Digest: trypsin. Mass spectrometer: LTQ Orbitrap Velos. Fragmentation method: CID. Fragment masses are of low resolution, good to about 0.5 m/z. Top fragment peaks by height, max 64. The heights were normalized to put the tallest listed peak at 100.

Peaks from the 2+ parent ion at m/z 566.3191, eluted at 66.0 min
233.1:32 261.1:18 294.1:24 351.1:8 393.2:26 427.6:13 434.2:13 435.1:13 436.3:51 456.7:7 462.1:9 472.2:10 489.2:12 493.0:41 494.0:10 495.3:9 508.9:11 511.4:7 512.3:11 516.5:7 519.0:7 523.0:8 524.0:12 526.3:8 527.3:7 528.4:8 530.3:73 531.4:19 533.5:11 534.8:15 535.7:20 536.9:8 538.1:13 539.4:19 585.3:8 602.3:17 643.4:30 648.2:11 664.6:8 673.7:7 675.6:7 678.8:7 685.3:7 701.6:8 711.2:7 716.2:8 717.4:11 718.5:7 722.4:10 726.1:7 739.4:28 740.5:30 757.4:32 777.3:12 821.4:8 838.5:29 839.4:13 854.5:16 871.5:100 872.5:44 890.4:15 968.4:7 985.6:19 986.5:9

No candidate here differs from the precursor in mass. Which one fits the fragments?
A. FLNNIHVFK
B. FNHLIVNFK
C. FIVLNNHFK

Best fit: A

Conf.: confident, 99%
Ions assigned: [(233.1, "a2+"), (261.1, "b2+"), (294.1, "y2+"), (393.2, "y3+"), (436.3, "y7++"), (472.2, "b4-NH3+"), (489.2, "b4+"), (493.0, "y8++"), (512.3, "y4-H2O+"), (530.3, "y4+"), (531.4, "y4+ 13C"), (585.3, "b5-NH3+"), (602.3, "b5+"), (643.4, "y5+"), (722.4, "b6-NH3+"), (739.4, "b6+"), (757.4, "y6+"), (821.4, "b7-NH3+"), (838.5, "b7+"), (839.4, "b7+ 13C"), (854.5, "y7-NH3+"), (871.5, "y7+"), (872.5, "y7+ 13C"), (968.4, "b8-NH3+"), (985.6, "b8+"), (986.5, "b8+ 13C")]